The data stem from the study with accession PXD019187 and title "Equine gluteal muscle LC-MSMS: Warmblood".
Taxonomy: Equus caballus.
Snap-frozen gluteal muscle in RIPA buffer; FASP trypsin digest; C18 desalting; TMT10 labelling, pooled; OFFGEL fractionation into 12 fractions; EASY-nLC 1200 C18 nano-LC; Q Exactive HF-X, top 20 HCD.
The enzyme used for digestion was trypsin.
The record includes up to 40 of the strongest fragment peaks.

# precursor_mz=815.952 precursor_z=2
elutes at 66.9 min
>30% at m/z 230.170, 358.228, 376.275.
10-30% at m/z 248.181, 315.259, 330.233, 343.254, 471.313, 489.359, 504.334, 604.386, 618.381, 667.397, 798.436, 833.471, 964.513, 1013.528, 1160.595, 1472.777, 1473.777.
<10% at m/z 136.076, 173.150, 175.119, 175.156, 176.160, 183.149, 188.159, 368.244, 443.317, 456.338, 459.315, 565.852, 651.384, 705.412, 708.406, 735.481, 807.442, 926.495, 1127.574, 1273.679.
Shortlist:
- (tmt)-QIFSQMYQK(tmt), probability 99%
Backbone bonds with an ion: 8 of 8
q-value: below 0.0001
Observed mass: 1629.889 Da
Order not shown by the fragments: none
Peak annotations: 136.08: imm Y; 230.17: tag ion; 330.23: a1; 358.23: b1; 376.28: y1; 443.32: a2; 471.31: b2; 504.33: y2; 618.38: b3; 667.40: y3; 705.41: b4; 798.44: y4; 807.44: precursor-NH3++; 833.47: b5; 926.50: y5; 964.51: b6; 1013.53: y6; 1127.57: b7; 1160.60: y7; 1273.68: y8